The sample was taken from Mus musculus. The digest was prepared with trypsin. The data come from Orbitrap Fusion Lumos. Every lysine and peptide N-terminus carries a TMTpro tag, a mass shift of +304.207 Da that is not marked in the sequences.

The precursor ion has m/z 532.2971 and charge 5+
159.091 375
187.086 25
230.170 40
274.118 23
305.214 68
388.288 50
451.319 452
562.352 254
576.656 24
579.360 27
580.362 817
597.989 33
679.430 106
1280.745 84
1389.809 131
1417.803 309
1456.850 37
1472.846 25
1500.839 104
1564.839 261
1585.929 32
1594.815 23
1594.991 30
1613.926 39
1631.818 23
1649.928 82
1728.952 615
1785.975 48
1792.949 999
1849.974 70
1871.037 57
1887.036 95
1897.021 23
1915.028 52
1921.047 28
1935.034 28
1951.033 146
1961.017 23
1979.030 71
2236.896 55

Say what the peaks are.
159.091 [imm. W], 305.214 [tag ion], 451.319 [y(1)], 562.352 [y(2)-H2O], 580.362 [y(2)], 679.430 [y(3)], 1280.745 [b(5)], 1389.809 [a(6)], 1417.803 [b(6)], 1500.839 [b(7)-CH4SO], 1564.839 [b(7)], 1613.926 [b(8)-CH4SO], 1728.952 [b(9)-CH4SO], 1792.949 [b(9)], 1915.028 [b(10)-CH4SO], 1951.033 [a(10)], 1961.017 [b(10)-H2O], 1979.030 [b(10)]

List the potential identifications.
RKEEEHM(ox)IDWVEK (very high, 99%)

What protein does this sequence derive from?
ATP synthase peripheral stalk subunit b, mitochondrial (Atp5pb, Q9CQQ7), residues 209 to 221.

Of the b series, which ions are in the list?
b5, b6, b7, b9 and b10.

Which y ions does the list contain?
y1, y2 and y3.

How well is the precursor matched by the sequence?
The calculated value is m/z 532.2966, and the resulting error is +1.0 ppm.